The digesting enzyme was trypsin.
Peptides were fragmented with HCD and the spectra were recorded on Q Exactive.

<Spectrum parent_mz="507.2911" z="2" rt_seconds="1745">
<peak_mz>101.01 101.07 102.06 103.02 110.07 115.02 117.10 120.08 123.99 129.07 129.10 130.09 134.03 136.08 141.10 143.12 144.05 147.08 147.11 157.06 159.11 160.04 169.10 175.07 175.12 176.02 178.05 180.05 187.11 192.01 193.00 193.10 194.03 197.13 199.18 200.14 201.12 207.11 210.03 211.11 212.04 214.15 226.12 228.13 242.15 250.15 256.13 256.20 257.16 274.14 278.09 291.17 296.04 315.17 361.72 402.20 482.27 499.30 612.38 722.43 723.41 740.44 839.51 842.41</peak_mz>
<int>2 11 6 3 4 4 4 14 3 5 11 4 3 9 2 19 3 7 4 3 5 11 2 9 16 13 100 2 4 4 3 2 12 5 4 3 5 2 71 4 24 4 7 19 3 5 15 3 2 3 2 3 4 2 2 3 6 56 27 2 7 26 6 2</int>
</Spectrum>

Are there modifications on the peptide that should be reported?
Nope.

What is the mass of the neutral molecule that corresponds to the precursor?
That works out to 1012.568 Da: (m/z − 1.00728) × 2.

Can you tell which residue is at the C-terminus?
Arginine, written R.

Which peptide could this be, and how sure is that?
SSVQLPQVR (prob. 0.99)

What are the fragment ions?
y4 (499.30) | y5 (612.38) | y6 (740.44) | y1 (175.12) | b3-H2O (256.13) | imm Q (101.07) | b2 (175.07) | y6-NH3 (723.41) | a2 (147.08) | y4-NH3 (482.27) | y7 (839.51) | y4 2+ (250.15) | b2-H2O (157.06) | b3 (274.14) | b4 (402.20) | y2-NH3 (257.16) | internal-SVQ (315.17)

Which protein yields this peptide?
Receptor protein-tyrosine kinase (A0A1I8GUD0), residues 3038 to 3046; the same sequence is also encoded elsewhere (other genes: 3).

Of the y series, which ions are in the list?
y1, y4, y5, y6 and y7.